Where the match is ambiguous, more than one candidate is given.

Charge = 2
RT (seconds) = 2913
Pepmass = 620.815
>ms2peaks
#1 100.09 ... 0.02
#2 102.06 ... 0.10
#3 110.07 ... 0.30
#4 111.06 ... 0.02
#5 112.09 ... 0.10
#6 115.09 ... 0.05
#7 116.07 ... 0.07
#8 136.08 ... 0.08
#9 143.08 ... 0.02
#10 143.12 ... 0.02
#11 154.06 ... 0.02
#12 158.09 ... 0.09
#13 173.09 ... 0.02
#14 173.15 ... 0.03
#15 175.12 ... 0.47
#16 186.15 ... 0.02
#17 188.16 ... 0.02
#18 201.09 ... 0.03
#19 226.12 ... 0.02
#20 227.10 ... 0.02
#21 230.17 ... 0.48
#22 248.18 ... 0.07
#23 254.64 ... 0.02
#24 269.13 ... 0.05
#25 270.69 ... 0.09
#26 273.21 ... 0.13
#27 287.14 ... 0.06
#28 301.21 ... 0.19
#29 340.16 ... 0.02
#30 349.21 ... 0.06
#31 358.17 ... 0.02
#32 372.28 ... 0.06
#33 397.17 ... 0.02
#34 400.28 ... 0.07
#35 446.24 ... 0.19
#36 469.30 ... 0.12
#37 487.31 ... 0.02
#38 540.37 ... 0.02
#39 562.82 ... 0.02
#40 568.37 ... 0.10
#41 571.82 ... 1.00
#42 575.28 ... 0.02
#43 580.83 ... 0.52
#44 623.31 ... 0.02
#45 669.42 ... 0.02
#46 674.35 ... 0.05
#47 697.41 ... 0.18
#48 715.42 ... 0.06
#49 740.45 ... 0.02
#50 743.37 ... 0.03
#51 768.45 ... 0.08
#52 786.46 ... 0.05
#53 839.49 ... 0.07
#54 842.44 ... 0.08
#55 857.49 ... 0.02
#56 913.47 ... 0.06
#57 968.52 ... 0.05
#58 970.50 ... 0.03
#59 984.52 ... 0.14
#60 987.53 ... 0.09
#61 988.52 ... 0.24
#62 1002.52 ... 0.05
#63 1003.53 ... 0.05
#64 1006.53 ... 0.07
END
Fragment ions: imm. E at 102.06; imm. R-17 at 112.09; internal AA-28 at 115.09; internal AA at 143.08; y1-17 at 158.09; internal EA-28 at 173.09; y1 at 175.12; internal EA at 201.09; tag ion at 230.17; a1 at 273.21; y2-17 at 287.14; b1 at 301.21; y3-17 at 358.17; a2 at 372.28; b2 at 400.28; y4 at 446.24; b3-98 at 469.30; b4-98 at 568.37; precursor-98^2+ at 571.82; y5 at 575.28; y6 at 674.35; b5-98 at 697.41; y7-98 at 743.37; b6-98 at 768.45; b7-98 at 839.49; y8-98 at 842.44; b8-98 at 968.52
Peptide matches:
  [+229.1629]-AVS[+79.9663]VEAAER [confident, 99%]
Calculated monoisotopic mass: 1239.6063 Da
Matched intensity: 61%
Backbone bonds with an ion: 6 of 8
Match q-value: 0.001
Protein: SRC kinase signaling inhibitor 1 (Srcin1, Q9QWI6)
Residues: 972-980

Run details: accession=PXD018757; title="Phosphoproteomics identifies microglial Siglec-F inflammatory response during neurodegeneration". Sample source (organism): Mus musculus. Sample details: method: TMT labelled, phosphopeptide enrichment, LC-MS/MS. Enzymatic digestion was performed using trypsin. MS/MS fragmentation: HCD.